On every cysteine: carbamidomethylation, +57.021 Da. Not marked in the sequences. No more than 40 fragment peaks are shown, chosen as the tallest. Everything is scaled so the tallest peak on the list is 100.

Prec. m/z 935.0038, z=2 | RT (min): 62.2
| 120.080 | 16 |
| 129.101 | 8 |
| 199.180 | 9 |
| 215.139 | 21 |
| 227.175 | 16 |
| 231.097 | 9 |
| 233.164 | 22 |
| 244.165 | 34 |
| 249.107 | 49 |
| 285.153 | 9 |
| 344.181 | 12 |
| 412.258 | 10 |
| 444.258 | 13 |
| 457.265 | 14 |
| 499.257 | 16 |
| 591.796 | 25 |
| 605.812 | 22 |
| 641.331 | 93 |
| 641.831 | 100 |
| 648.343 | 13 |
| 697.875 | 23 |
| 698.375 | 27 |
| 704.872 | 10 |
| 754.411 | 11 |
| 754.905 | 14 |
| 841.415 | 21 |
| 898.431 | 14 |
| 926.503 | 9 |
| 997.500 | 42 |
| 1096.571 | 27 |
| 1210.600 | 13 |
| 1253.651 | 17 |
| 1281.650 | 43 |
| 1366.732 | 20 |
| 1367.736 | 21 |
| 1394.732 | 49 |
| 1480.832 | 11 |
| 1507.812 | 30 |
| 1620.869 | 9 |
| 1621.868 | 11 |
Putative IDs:
1. VTSRPGQDGVVNAILLTE, 0.99
Modified residues: none; Calculated mass: 1868.0003 Da; Share of listed intensity explained: 80%; Backbone bonds with an ion: 10 of 17; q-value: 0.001; Neutral mass: 1867.993 Da
Identified fragments:
- internal-IL-CO, 199.180
- internal-LT, 215.139
- internal-IL, 227.175
- y2-H2O, 231.097
- y2, 249.107
- internal-VNA, 285.153
- y3-H2O, 344.181
- b4, 444.258
- y4-H2O, 457.265
- b10++, 499.257
- b12++, 605.812
- b13++, 641.331
- b13++ isotope, 641.831
- b14++, 697.875
- b14++ isotope, 698.375
- b15++, 754.411
- b8, 841.415
- b9, 898.431
- prec-NH3++, 926.503
- b10, 997.500
- b11, 1096.571
- b12, 1210.600
- y12-H2O, 1253.651
- b13, 1281.650
- a14, 1366.732
- a14 isotope, 1367.736
- b14, 1394.732
- b15, 1507.812

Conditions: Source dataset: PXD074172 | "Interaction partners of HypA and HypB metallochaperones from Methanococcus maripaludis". The sample was obtained from Methanococcus maripaludis. The protein sample was treated with trypsin for digestion. Mass spectrometer used: Orbitrap Fusion Lumos.